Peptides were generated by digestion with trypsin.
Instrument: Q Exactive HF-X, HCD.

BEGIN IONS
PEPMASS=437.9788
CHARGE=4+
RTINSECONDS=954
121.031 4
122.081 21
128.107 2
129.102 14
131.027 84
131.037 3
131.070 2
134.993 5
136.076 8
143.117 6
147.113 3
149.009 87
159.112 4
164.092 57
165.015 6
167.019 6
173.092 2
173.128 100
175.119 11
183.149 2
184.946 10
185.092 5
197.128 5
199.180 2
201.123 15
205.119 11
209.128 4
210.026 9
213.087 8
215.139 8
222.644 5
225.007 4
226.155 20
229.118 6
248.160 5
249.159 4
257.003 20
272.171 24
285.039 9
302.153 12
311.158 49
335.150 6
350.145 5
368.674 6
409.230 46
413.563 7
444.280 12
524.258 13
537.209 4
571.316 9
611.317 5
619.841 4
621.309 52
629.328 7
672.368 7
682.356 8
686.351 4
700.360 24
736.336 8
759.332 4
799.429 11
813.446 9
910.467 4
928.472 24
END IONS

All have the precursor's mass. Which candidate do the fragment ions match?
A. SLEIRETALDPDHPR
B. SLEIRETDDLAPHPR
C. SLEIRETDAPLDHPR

A = SLEIRETALDPDHPR. Compare the matched b and y ions: 10 for A, 5 for B and 6 for C.

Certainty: 99%
Assigned peaks:
mz,ion
175.119,y1
272.171,y2
409.230,y3
205.119,y3(2+)
524.258,y4
621.309,y5
311.158,y5(2+)
736.336,y6
368.674,y6(2+)
201.123,b2
302.153,y5-18(2+)
173.128,a2
350.145,int. PDH